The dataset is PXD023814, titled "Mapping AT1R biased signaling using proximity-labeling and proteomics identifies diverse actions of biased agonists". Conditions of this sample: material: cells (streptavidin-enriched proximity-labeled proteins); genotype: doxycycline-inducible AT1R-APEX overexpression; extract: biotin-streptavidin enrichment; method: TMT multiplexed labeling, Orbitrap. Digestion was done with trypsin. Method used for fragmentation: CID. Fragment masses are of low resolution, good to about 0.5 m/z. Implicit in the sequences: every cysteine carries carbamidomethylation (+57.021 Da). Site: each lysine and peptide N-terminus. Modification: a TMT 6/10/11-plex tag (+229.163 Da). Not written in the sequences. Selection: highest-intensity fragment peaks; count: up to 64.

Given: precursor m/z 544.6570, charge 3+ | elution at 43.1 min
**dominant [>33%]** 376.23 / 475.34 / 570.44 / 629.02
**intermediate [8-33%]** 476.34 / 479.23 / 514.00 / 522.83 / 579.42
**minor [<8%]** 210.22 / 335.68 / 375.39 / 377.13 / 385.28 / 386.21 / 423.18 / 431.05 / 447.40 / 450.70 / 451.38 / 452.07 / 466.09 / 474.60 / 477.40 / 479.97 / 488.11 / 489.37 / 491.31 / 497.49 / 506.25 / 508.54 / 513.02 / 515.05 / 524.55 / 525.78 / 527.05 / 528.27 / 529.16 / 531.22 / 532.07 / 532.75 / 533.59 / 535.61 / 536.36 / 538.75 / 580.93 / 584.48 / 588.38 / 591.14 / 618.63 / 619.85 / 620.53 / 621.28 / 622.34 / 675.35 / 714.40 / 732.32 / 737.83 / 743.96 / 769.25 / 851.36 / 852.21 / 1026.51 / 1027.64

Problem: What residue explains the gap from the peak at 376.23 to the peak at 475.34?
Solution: The two peaks differ by 99.11; this matches valine (V), residue mass 99.07.

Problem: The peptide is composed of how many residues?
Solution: 11 residues.

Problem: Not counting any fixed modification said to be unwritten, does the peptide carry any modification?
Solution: None.

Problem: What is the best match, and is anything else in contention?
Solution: SPQQVMGSLVK
How sure: confident

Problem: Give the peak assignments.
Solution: 376.23: y1; 377.13: y1 M+1; 385.28: b5^2+; 450.70: b6^2+; 475.34: y2; 476.34: y2 M+1; 479.23: b7^2+; 514.00: b8-H2O^2+; 522.83: b8^2+; 570.44: y3-H2O or b9-H2O^2+; 579.42: b9^2+; 619.85: b10-H2O^2+; 629.02: b10^2+; 732.32: y5; 1026.51: b8-H2O; 1027.64: b8-H2O M+1

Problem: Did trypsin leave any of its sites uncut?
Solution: Zero.

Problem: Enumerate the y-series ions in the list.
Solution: y1, y2 and y5.